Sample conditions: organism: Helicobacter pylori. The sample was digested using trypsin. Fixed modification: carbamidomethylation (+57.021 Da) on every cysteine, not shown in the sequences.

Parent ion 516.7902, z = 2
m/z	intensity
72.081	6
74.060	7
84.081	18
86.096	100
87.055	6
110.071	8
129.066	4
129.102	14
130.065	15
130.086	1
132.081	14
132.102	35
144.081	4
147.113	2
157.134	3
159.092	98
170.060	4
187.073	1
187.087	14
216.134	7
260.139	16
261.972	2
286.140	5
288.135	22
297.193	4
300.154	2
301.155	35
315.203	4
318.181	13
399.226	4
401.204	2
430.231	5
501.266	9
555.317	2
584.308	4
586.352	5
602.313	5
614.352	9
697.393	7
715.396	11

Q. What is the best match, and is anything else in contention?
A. SKVDAITWL [0.99]

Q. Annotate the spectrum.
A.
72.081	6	imm(V)
74.060	7	imm(T)
84.081	18	imm(K-NH3)
86.096	100	imm(L/I)
87.055	6	none
110.071	8	none
129.066	4	none
129.102	14	none
130.065	15	none
130.086	1	none
132.081	14	none
132.102	35	y1
144.081	4	none
147.113	2	none
157.134	3	none
159.092	98	imm(W)
170.060	4	none
187.073	1	internal DA
187.087	14	none
216.134	7	b2
260.139	16	internal TW-CO
261.972	2	none
286.140	5	internal VDA
288.135	22	internal TW
297.193	4	b3-H2O
300.154	2	internal DAI
301.155	35	none
315.203	4	b3
318.181	13	y2
399.226	4	internal VDAI
401.204	2	internal DAIT
430.231	5	b4
501.266	9	b5
555.317	2	none
584.308	4	none
586.352	5	a6
602.313	5	none
614.352	9	b6
697.393	7	b7-H2O
715.396	11	b7

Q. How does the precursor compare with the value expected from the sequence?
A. Calc. m/z 516.7898, error +0.7 ppm.

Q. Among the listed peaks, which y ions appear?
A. y1 and y2.